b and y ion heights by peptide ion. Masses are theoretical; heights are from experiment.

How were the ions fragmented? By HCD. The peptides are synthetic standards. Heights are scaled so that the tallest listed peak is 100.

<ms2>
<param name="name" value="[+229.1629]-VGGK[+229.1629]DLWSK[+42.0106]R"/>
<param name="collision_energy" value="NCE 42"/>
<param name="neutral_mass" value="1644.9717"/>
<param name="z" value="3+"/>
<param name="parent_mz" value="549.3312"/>
<x>175.119 329.239 345.224 386.260 400.773 432.257 443.282 458.287 514.829 607.869 618.336 630.867 651.385 659.377 731.420 846.447 915.566 1317.748</x>
<I>58 20 7 6 6 11 2 100 32 14 14 4 16 28 57 6 2 8</I>
<annotation>"y1" "b1" "y2" "b2" "b4^2+" "y3" "b3" "b5^2+" "b6^2+" "b7^2+" "y4" "y8^2+" "b8^2+" "y9^2+" "y5" "y6" "b5" "y9"</annotation>
</ms2>

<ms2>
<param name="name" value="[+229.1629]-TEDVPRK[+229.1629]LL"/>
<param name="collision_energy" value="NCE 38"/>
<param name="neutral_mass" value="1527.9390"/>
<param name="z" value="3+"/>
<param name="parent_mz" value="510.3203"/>
<x>245.186 331.218 428.303 460.260 464.258 477.837 535.350 575.287 599.871 602.444 674.356</x>
<I>1 3 7 8 3 100 7 75 3 6 8</I>
<annotation>"y2" "b1" "y5^2+" "b2" "b6^2+" "y6^2+" "y7^2+" "b3" "y8^2+" "y3" "b4"</annotation>
</ms2>

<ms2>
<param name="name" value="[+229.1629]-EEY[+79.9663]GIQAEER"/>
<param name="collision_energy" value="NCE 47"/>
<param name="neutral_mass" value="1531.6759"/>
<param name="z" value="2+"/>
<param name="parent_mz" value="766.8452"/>
<x>175.119 304.162 359.213 433.204 488.255 504.241 632.300 731.285 745.384 788.307 802.405 901.391 1029.449</x>
<I>100 65 44 6 35 9 3 13 1 30 4 7 3</I>
<annotation>"y1" "y2" "b1" "y3" "b2" "y4" "y5" "b3" "y6" "b4" "y7" "b5" "b6"</annotation>
</ms2>

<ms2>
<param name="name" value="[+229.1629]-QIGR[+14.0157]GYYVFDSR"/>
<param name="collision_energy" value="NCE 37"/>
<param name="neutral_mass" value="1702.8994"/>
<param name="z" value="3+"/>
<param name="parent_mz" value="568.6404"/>
<x>120.081 175.119 262.151 349.729 358.229 377.178 459.772 471.313 524.246 528.334 541.303 590.837 623.315 664.372 721.885 765.401 786.378 949.441 1006.463</x>
<I>8 13 100 2 7 1 3 3 5 4 15 10 5 5 45 3 4 2 4</I>
<annotation>"immonium F" "y1" "y2" "b4^2+" "b1" "y3" "b6^2+" "b2" "y4" "b3" "b7^2+" "b8^2+" "y5" "b9^2+" "b10^2+" "b11^2+" "y6" "y7" "y8"</annotation>
</ms2>

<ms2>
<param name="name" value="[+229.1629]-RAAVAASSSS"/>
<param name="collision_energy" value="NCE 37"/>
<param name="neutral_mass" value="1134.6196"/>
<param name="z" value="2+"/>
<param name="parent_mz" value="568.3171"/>
<x>106.050 193.082 280.114 349.729 367.146 385.248 428.764 472.280 515.796 528.346 627.414 698.451 769.488 856.520 943.552</x>
<I>15 69 9 51 6 72 100 79 40 6 17 34 40 36 16</I>
<annotation>"y1" "y2" "y3" "b5^2+" "y4" "b6^2+" "b7^2+" "b8^2+" "b9^2+" "b3" "b4" "b5" "b6" "b7" "b8"</annotation>
</ms2>

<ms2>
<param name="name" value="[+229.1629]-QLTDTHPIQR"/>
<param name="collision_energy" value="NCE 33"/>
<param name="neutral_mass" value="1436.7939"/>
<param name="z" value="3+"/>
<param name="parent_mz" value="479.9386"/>
<x>175.119 257.161 303.178 325.690 358.229 376.214 416.262 463.251 471.313 513.314 572.361 650.373 687.387 751.421 788.435 925.494</x>
<I>6 13 4 8 6 12 5 8 6 100 3 3 32 1 20 2</I>
<annotation>"y1" "y4^2+" "y2" "y5^2+" "b1" "y6^2+" "y3" "b6^2+" "b2" "y4" "b3" "y5" "b4" "y6" "b5" "b6"</annotation>
</ms2>

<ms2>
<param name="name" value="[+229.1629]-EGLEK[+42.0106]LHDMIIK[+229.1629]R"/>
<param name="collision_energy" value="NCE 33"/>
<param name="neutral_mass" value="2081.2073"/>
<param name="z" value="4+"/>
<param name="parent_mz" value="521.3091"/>
<x>175.119 359.213 381.229 414.737 416.234 418.923 445.296 475.625 502.810 529.318 539.808 571.339 597.322 627.881 636.706 658.361 662.842 712.934 719.384 777.455 828.466 862.508 941.551</x>
<I>11 4 37 8 8 9 22 20 46 19 8 100 14 45 17 18 7 14 4 3 26 4 10</I>
<annotation>"y1" "b1" "y7^3+" "b5^2+" "b2" "y8^3+" "y5^2+" "y9^3+" "y6^2+" "b3" "b7^2+" "y7^2+" "b8^2+" "y8^2+" "b12^3+" "b4" "b9^2+" "y9^2+" "b10^2+" "y10^2+" "b5" "y12^2+" "b6"</annotation>
</ms2>

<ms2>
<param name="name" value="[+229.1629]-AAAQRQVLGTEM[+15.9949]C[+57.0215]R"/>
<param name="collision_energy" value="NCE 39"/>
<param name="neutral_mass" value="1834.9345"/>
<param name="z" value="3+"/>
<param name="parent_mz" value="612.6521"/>
<x>175.119 301.207 335.150 364.224 372.244 428.254 443.282 477.788 482.185 534.330 562.841 571.340 613.364 677.886 712.275 751.403 769.297 831.419 882.381 981.449</x>
<I>34 13 12 64 18 17 34 20 6 29 15 33 25 100 5 11 19 5 11 3</I>
<annotation>"y1" "b1" "y2" "b5^2+" "b2" "b6^2+" "b3" "b7^2+" "y3" "b8^2+" "b9^2+" "b4" "b10^2+" "b11^2+" "y5" "b12^2+" "y6" "b13^2+" "y7" "y8"</annotation>
</ms2>

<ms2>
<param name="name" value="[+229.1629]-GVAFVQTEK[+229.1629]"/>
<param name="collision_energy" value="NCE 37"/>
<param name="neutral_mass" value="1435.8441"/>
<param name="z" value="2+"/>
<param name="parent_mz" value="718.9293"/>
<x>287.192 376.276 386.260 457.297 505.318 604.366 606.366 703.434 734.425 831.493 833.493 932.540 980.561 1051.599 1061.583 1150.667</x>
<I>48 73 64 78 31 100 49 66 49 43 44 18 33 40 24 9</I>
<annotation>"b1" "y1" "b2" "b3" "y2" "b4" "y3" "b5" "y4" "b6" "y5" "b7" "y6" "y7" "b8" "y8"</annotation>
</ms2>

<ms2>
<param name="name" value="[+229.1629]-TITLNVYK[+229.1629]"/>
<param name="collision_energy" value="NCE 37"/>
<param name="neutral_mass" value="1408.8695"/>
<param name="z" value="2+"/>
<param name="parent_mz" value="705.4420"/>
<x>331.218 376.276 444.302 539.339 540.337 545.350 638.407 658.434 752.450 772.477 865.534 871.545 966.582 1034.608 1079.666</x>
<I>100 75 65 95 23 74 35 42 57 92 31 53 51 16 20</I>
<annotation>"b1" "y1" "b2" "y2" "y7^2+" "b3" "y3" "b4" "y4" "b5" "y5" "b6" "y6" "b7" "y7"</annotation>
</ms2>